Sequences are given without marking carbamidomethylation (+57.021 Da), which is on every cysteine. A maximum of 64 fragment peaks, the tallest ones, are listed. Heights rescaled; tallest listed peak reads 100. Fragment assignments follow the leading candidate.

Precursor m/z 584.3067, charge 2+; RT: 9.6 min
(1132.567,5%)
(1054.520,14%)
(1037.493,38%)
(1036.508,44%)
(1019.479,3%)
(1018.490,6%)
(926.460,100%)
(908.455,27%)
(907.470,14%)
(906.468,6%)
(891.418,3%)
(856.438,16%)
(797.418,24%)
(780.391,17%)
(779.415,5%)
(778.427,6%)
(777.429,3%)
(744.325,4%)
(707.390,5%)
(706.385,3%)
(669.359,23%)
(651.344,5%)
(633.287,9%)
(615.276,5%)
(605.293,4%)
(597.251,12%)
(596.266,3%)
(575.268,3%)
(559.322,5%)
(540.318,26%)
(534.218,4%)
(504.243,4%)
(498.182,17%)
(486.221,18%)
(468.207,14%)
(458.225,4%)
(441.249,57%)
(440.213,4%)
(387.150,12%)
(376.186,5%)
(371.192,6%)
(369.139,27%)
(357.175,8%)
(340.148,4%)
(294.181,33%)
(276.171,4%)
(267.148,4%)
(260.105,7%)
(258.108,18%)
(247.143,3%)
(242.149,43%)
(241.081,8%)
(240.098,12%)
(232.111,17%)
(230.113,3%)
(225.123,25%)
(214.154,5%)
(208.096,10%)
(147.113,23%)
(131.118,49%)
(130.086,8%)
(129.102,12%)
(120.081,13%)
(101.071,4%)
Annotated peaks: [(101.071, "Imm-Q"), (120.081, "Imm-F"), (129.102, "y1-H2O"), (130.086, "y1-NH3"), (147.113, "y1"), (214.154, "a2"), (225.123, "b2-NH3"), (230.113, "int QE-CO"), (240.098, "int QE-H2O"), (242.149, "b2"), (247.143, "int VF"), (258.108, "int QE"), (276.171, "y2-H2O"), (294.181, "y2"), (357.175, "int QEV"), (369.139, "int EQE-H2O"), (371.192, "b3"), (376.186, "int EVF"), (387.150, "int EQE"), (441.249, "y3"), (486.221, "int EQEV"), (504.243, "int QEVF"), (540.318, "y4"), (651.344, "y5-H2O"), (669.359, "y5"), (779.415, "y6-H2O"), (780.391, "y6-NH3"), (797.418, "y6"), (908.455, "y7-H2O"), (926.460, "y7"), (1036.508, "y8-H2O"), (1037.493, "y8-NH3"), (1054.520, "y8")]
Sequence: LQEQEVFFK (99%)
Modified residues: none
Matched intensity: 72%
Cleavages seen: 8 of 8
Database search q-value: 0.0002

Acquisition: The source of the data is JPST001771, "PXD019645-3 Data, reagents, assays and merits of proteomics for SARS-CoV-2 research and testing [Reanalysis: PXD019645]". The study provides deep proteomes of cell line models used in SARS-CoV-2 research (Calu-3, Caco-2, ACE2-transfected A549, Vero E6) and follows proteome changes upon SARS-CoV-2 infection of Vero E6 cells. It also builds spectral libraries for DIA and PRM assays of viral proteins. The sample: material: cells. Protein cleavage by trypsin. Run on Orbitrap Fusion Lumos.